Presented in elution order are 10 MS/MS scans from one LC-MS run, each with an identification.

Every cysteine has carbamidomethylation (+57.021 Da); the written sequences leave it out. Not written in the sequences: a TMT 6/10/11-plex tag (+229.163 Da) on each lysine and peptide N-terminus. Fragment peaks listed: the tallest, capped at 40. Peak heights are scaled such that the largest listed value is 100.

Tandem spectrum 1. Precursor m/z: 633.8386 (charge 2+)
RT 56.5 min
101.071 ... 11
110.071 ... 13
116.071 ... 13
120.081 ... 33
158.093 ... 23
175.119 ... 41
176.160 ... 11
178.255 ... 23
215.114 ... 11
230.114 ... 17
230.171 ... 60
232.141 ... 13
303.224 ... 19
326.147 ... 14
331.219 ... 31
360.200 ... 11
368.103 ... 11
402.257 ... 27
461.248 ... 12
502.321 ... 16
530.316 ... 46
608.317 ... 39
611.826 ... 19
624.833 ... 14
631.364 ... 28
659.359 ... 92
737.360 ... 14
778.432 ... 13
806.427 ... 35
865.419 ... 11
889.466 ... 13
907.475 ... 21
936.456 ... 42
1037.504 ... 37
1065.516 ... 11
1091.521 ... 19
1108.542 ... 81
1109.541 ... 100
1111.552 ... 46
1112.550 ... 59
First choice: TAQEFTQGR
Reliability: confident
Also possible: none
Modifications: only the fixed ones
Explained intensity: 60%
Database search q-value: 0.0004
Residues the ladder does not order: none
Annotated peaks:
imm Q	101.071
imm F	120.081
y1-NH3	158.093
y1	175.119
y2-NH3	215.114
internal TQ	230.114
tag ion	230.171
y2	232.141
a1	303.224
b1	331.219
y3	360.200
b2	402.257
y4	461.248
a3	502.321
b3	530.316
y5	608.317
precursor-H2O²⁺	624.833
a4	631.364
b4	659.359
y6	737.360
a5	778.432
b5	806.427
y7	865.419
b6-H2O	889.466
b6	907.475
y8	936.456

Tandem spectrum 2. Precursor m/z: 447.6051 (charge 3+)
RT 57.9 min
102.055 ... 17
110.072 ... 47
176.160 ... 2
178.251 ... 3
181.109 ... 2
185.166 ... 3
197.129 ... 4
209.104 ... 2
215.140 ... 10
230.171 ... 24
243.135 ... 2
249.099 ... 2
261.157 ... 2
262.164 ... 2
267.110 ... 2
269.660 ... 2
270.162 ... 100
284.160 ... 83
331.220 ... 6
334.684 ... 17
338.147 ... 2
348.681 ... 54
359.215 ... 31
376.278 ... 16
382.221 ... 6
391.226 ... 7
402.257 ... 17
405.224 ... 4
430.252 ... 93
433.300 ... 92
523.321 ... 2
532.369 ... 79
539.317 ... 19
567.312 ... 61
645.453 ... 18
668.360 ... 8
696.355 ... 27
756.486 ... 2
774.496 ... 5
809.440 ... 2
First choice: EAHEIVGK
Reliability: confident
Also possible: none
Modifications: only the fixed ones
Explained intensity: 83%
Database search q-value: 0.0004
Residues the ladder does not order: none
Annotated peaks:
imm E	102.055
imm H	110.072
internal AH-CO	181.109
internal AH	209.104
internal EI-CO	215.140
tag ion	230.171
internal EI	243.135
internal HE-H2O	249.099
internal HE	267.110
b3²⁺	284.160
a1	331.220
internal AHE	338.147
b4²⁺	348.681
b1	359.215
y1	376.278
a2	402.257
b5²⁺	405.224
b2	430.252
y2	433.300
y3	532.369
a3	539.317
b3	567.312
y4	645.453
a4	668.360
b4	696.355
y5-H2O	756.486
y5	774.496
b5	809.440

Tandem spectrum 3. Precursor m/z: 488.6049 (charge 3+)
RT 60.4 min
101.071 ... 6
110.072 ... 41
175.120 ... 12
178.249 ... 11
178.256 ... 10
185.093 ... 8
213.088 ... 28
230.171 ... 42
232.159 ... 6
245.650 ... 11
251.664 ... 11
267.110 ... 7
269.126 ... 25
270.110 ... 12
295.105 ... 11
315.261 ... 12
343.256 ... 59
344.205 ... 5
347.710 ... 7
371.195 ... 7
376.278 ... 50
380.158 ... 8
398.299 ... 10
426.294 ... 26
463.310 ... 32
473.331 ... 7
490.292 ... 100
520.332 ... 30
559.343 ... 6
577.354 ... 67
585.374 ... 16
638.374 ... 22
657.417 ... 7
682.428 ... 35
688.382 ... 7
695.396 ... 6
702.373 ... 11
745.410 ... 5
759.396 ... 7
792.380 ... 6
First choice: LM[Oxidation]PDGQGGSK
Reliability: confident
Also possible: none
Modifications: oxidation on M2
Explained intensity: 71%
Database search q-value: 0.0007
Residues the ladder does not order: P3-D4
Annotated peaks:
imm Q	101.071
internal PD-CO	185.093
internal PD	213.088
tag ion	230.171
y2²⁺	232.159
y3-H2O²⁺	251.664
internal PDG	270.110
a1	315.261
b1	343.256
y5-H2O²⁺	344.205
y1	376.278
b2-CH4SO	426.294
y2	463.310
b2	490.292
y3	520.332
y4-H2O	559.343
y4	577.354
b4-CH4SO	638.374
y5-NH3	688.382
b5-CH4SO	695.396
b4	702.373
y6-NH3	745.410
b5	759.396

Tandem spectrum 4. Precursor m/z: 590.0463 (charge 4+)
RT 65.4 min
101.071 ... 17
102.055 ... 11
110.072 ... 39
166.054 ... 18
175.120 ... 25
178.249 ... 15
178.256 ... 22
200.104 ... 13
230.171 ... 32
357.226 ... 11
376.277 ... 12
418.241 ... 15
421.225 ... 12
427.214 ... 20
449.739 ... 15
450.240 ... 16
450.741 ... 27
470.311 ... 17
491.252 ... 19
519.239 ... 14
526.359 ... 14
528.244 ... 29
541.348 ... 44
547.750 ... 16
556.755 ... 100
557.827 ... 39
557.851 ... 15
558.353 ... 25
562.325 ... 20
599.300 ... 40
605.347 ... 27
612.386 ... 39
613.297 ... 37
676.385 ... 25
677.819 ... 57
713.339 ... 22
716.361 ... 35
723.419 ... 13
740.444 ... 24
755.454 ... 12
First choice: YAHDHSDGLEAQQAALM[Oxidation]VR
Reliability: confident
Also possible: none
Modifications: oxidation on M17
Explained intensity: 66%
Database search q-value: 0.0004
Residues the ladder does not order: Y1-D4, S6-D7, A15-L16, M17-V18
Annotated peaks:
imm Q	101.071
imm E	102.055
imm H	110.072
y1	175.120
internal AQ	200.104
tag ion	230.171
y3-CH4SO	357.226
y3	421.225
b5²⁺	427.214
y4-CH4SO	470.311
b7-H2O²⁺	519.239
b7²⁺	528.244
y5-CH4SO	541.348
b8-H2O²⁺	547.750
b8²⁺	556.755
y5	605.347
y6-CH4SO	612.386
b9²⁺	613.297
y6	676.385
b10²⁺	677.819
b11²⁺	713.339
b4	716.361
y7-CH4SO	740.444

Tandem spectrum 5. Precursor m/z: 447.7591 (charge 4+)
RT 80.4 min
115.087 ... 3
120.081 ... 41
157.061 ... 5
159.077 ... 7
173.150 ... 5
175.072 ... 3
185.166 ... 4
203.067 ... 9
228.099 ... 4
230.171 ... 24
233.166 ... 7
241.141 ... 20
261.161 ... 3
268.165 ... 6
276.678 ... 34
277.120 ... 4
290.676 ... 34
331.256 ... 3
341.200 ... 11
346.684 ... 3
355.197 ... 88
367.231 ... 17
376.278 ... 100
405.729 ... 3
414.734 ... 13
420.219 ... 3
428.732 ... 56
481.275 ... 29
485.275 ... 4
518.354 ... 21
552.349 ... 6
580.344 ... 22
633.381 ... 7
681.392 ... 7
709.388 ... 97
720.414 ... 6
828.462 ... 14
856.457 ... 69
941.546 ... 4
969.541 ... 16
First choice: HNVEFLVSDAAK
Reliability: confident
Also possible: none
Modifications: only the fixed ones
Explained intensity: 88%
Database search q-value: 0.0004
Residues the ladder does not order: none
Annotated peaks:
imm F	120.081
internal SD-CO	175.072
internal SD	203.067
tag ion	230.171
internal FL-CO	233.166
b2²⁺	241.141
internal FL	261.161
internal EF	277.120
b3²⁺	290.676
b4-NH3²⁺	346.684
b4²⁺	355.197
b1	367.231
y1	376.278
b5-NH3²⁺	420.219
b5²⁺	428.732
b2	481.275
b6²⁺	485.275
y3	518.354
a3	552.349
b3	580.344
y4	633.381
a4	681.392
b4	709.388
y5	720.414
a5	828.462
b5	856.457
a6	941.546
b6	969.541

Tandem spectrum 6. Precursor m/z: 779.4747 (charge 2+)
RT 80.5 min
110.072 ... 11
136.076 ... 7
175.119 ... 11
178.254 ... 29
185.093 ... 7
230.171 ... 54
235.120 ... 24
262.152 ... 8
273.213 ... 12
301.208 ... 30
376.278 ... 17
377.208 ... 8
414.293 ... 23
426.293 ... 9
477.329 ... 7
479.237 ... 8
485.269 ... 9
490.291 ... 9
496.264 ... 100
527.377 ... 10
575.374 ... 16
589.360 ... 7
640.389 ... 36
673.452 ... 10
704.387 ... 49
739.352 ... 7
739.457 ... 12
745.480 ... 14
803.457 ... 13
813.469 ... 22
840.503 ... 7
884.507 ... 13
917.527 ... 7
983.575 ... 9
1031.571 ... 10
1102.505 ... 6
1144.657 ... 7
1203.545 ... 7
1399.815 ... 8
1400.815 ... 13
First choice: ALLNGDAVQAK
Reliability: confident
Also possible: none
Modifications: only the fixed ones
Explained intensity: 37%
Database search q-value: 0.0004
Residues the ladder does not order: G5-D6, Q9-A10
Annotated peaks:
tag ion	230.171
a1	273.213
b1	301.208
y1	376.278
b2	414.293
b3	527.377
y3	575.374
y5	745.480
b6	813.469
b7	884.507
y7	917.527
b8	983.575
y8	1031.571
y9	1144.657

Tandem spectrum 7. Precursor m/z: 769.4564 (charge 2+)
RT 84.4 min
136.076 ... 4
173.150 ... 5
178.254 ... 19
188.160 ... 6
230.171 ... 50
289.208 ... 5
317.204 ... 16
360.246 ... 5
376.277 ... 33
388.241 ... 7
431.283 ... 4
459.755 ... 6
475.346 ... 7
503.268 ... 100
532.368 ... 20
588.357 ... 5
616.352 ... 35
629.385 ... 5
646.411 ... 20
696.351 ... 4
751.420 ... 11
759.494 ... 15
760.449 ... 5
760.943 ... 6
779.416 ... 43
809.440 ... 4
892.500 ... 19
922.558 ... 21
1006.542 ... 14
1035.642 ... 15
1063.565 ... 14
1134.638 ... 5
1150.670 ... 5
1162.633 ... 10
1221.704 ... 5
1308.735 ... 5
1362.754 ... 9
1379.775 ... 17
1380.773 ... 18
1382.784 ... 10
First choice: SADIYLNGVK
Reliability: confident
Also possible: none
Modifications: only the fixed ones
Explained intensity: 82%
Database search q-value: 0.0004
Residues the ladder does not order: none
Annotated peaks:
imm Y	136.076
tag ion	230.171
a1	289.208
b1	317.204
a2	360.246
y1	376.277
b2	388.241
y2	475.346
b3	503.268
y3	532.368
a4	588.357
b4	616.352
y4-NH3	629.385
y4	646.411
a5	751.420
y5	759.494
precursor-H2O²⁺	760.449
precursor-NH3²⁺	760.943
b5	779.416
b6	892.500
y6	922.558
b7	1006.542
y7	1035.642
b8	1063.565
a9	1134.638
y8	1150.670
b9	1162.633
y9	1221.704

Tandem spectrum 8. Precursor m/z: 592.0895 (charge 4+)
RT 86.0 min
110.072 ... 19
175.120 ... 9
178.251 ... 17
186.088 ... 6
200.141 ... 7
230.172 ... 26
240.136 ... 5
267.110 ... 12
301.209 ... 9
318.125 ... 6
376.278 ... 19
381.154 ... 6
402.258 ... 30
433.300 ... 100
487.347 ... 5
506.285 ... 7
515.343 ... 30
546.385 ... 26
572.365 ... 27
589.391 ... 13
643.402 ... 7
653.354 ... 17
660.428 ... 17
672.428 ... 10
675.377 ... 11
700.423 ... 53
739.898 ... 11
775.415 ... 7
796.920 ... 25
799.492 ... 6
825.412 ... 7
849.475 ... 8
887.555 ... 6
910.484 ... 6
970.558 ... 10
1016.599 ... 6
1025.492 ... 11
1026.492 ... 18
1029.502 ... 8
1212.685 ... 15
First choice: ATIGQVGNLEHENINIGK
Reliability: confident
Also possible: none
Modifications: only the fixed ones
Explained intensity: 79%
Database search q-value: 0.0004
Residues the ladder does not order: G7-N8, L9-E10
Annotated peaks:
imm H	110.072
internal GQ	186.088
tag ion	230.172
internal EH	267.110
b1	301.209
y1	376.278
internal HEN	381.154
b2	402.258
y2	433.300
a3	487.347
b3	515.343
y3	546.385
b4	572.365
y4-NH3	643.402
y4	660.428
a5	672.428
b11²⁺	675.377
b5	700.423
b12²⁺	739.898
y12-NH3²⁺	775.415
b13²⁺	796.920
b6	799.492
y6	887.555
b15²⁺	910.484
b8	970.558
y7	1016.599
b10	1212.685

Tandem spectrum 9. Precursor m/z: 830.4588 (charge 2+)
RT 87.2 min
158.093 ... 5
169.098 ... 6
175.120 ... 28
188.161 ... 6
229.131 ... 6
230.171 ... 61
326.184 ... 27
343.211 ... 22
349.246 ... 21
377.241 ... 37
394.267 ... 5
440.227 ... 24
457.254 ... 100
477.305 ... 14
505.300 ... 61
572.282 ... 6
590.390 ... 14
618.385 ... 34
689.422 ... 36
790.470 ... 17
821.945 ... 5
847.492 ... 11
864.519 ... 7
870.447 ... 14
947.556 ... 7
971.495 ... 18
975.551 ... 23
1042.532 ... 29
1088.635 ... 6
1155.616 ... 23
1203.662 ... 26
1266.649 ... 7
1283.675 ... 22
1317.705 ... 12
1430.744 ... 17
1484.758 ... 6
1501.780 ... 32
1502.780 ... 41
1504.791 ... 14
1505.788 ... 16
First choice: FQLATGQLDNPAR
Reliability: confident
Also possible: none
Modifications: only the fixed ones
Explained intensity: 83%
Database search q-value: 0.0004
Residues the ladder does not order: P11-A12
Annotated peaks:
y1-NH3	158.093
internal PA	169.098
y1	175.120
y2-NH3	229.131
tag ion	230.171
y3-NH3	326.184
y3	343.211
a1	349.246
b1	377.241
y4-NH3	440.227
y4	457.254
a2	477.305
b2	505.300
y5	572.282
a3	590.390
b3	618.385
b4	689.422
b5	790.470
precursor-NH3²⁺	821.945
b6	847.492
y8	870.447
a7	947.556
y9	971.495
b7	975.551
y10	1042.532
b8	1088.635
y11	1155.616
b9	1203.662
y12-NH3	1266.649
y12	1283.675
b10	1317.705

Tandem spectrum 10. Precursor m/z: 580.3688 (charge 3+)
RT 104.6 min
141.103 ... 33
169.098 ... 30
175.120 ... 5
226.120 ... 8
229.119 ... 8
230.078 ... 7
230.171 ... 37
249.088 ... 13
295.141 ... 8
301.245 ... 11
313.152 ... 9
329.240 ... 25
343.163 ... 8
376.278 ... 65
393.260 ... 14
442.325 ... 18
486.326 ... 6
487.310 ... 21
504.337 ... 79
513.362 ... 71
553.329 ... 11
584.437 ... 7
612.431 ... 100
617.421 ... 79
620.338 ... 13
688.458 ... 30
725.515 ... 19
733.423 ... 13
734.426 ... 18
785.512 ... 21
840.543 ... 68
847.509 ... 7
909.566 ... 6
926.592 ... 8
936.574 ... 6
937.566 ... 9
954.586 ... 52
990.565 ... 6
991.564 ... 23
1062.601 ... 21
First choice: VIAVLDNPALQK
Reliability: confident
Also possible: none
Modifications: only the fixed ones
Explained intensity: 84%
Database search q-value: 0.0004
Residues the ladder does not order: none
Annotated peaks:
internal PA-CO	141.103
internal PA	169.098
internal LD	229.119
internal DN	230.078
tag ion	230.171
a1	301.245
b1	329.240
internal LDN	343.163
y1	376.278
y5²⁺	393.260
b2	442.325
y2-H2O	486.326
y2-NH3	487.310
y2	504.337
b3	513.362
a4	584.437
b4	612.431
y3	617.421
y4	688.458
b5	725.515
y5	785.512
b6	840.543
a7	926.592
b7-H2O	936.574
b7-NH3	937.566
b7	954.586

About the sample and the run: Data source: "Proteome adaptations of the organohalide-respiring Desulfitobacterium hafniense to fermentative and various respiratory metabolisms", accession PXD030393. Sample origin: Desulfitobacterium hafniense DCB-2. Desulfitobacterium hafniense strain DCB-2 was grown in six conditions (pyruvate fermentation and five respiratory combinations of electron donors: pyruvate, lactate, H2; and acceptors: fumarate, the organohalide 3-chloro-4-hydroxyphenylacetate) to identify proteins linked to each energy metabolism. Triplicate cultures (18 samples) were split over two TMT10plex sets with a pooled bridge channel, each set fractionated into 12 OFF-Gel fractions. Sample details: strain: DCB-2; material: cells; extract: OFF-Gel peptide fraction; fraction: 04. Enzyme used for proteolysis: trypsin. The instrument in this experiment was Orbitrap Fusion Lumos; ions were fragmented by HCD.